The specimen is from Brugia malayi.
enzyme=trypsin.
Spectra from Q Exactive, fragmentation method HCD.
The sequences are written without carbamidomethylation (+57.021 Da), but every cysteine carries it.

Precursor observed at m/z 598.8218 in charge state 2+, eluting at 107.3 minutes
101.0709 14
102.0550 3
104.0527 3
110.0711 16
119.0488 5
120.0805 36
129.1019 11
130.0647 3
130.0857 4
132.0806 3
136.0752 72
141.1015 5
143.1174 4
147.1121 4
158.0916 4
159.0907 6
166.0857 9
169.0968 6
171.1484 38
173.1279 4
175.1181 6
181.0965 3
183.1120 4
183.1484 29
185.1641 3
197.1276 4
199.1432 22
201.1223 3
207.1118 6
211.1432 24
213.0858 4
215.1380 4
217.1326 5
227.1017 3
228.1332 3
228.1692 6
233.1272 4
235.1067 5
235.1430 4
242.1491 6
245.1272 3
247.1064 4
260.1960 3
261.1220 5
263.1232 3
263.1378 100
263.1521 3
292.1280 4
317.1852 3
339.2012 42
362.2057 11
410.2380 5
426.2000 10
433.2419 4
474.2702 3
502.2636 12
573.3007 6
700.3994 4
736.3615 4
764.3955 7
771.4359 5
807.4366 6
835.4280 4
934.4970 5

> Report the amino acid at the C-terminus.
Phenylalanine, symbol F.

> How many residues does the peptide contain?
It has 10 residues.

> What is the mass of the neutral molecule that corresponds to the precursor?
1195.629 Da; that is (m/z − 1.00728) times 2.

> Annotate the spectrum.
- 166.0857: y1 +F
- 263.1378: y2 +P
- 426.2000: y3 +Y
- 764.3955: y6 +PLQ
- 835.4280: y7 +A
- 199.1432: b2 +VV
- 362.2057: b3 +Y
- 433.2419: b4 +A
- 771.4359: b7 +PLQ
- 934.4970: b8 +Y
- 245.1272: y2-H2O
- 171.1484: a2
- 141.1015: int AP-CO
- 169.0968: int AP
- 183.1484: int PL-CO
- 207.1118: int YA-CO
- 211.1432: int PL
- 233.1272: int YP-CO
- 235.1067: int YA
- 242.1491: int LQ
- 261.1220: int YP
- 292.1280: int QY
- 339.2012: int PLQ
- 410.2380: int APLQ
- 502.2636: int PLQY
- 101.0709: imm Q
- 120.0805: imm F
- 136.0752: imm Y

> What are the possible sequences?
{"VVYAPLQYPF": "99%"}

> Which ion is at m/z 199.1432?
m/z 199.1432 is due to b2, that is, the first 2 residues (VV), charge 1+.